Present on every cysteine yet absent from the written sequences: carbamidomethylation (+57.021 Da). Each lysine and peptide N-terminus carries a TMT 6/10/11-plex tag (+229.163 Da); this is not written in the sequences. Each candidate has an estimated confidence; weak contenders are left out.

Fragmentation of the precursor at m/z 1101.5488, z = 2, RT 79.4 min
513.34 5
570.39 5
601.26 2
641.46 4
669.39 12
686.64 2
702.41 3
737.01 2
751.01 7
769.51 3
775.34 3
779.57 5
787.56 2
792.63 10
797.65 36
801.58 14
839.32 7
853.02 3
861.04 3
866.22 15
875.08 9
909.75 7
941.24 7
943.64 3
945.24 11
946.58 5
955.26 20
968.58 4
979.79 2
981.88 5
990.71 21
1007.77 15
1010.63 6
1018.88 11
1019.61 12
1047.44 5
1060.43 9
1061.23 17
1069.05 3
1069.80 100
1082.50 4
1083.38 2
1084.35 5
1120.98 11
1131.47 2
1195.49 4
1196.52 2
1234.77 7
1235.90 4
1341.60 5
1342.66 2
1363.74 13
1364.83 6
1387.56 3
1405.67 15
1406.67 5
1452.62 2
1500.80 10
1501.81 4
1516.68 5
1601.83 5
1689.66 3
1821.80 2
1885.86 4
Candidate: SPVGVQPILNEHTFCAGM(+15.99)
Posterior probability: 99%
Next best: none
Mods: oxidation on M18 | Chemical formula: C93[13C]4H153N24[15N]O29S2 | Precursor error: +0.8 ppm | Matched intensity: 53% | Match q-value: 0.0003 | Observed mass: 2201.083 Da | Order taken from the database: P2-V3, P7-I8, A16-M18
Peak assignments:
513.34 5 b3
570.39 5 b4
601.26 2 y5
641.46 4 a5
669.39 12 b5
686.64 2 unassigned
702.41 3 y6
737.01 2 unassigned
751.01 7 unassigned
769.51 3 a6
775.34 3 unassigned
779.57 5 b6-H2O
787.56 2 unassigned
792.63 10 b13-H2O 2+
797.65 36 b6
801.58 14 b13 2+
839.32 7 y7
853.02 3 unassigned
861.04 3 unassigned
866.22 15 unassigned
875.08 9 b14 2+
909.75 7 unassigned
941.24 7 unassigned
943.64 3 y17 2+
945.24 11 unassigned
946.58 5 unassigned
955.26 20 b15 2+
968.58 4 y8
979.79 2 a8
981.88 5 unassigned
990.71 21 b8-NH3
1007.77 15 b8
1010.63 6 unassigned
1018.88 11 unassigned
1019.61 12 unassigned
1047.44 5 unassigned
1060.43 9 unassigned
1061.23 17 unassigned
1069.05 3 unassigned
1069.80 100 unassigned
1082.50 4 y9
1083.38 2 y9 13C
1084.35 5 unassigned
1120.98 11 b9
1131.47 2 unassigned
1195.49 4 y10
1196.52 2 y10 13C
1234.77 7 b10
1235.90 4 b10 13C
1341.60 5 unassigned
1342.66 2 unassigned
1363.74 13 b11
1364.83 6 b11 13C
1387.56 3 y12-H2O
1405.67 15 y12
1406.67 5 y12 13C
1452.62 2 unassigned
1500.80 10 b12
1501.81 4 b12 13C
1516.68 5 y13-NH3
1601.83 5 b13
1689.66 3 y15
1821.80 2 unassigned
1885.86 4 y17

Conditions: Sample from Homo sapiens. Digested with trypsin. Setup: Orbitrap Fusion Lumos, CID. Fragment tolerance: 0.5 m/z.